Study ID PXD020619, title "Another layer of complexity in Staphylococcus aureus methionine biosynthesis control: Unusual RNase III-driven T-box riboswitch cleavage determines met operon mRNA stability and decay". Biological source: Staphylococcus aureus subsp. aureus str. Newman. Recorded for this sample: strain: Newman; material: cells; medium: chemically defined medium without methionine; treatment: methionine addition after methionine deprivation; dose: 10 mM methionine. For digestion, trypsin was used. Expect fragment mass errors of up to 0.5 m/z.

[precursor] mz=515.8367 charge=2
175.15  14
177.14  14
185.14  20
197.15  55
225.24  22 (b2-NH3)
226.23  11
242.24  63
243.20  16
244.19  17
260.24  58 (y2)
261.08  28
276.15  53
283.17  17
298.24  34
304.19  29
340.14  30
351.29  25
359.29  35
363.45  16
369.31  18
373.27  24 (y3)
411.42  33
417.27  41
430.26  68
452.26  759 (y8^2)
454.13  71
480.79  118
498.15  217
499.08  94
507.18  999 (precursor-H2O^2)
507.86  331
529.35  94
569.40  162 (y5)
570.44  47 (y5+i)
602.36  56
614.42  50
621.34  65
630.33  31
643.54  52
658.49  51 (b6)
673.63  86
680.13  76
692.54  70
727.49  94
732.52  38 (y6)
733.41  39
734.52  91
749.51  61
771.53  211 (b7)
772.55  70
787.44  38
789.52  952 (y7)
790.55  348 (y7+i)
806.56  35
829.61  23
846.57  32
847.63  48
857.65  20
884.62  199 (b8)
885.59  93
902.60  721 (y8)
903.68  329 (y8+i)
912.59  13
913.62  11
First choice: KIGYPVIIK
Probability correct: 99%
Close rivals: nothing close
Mods: none; Intensity explained: 64%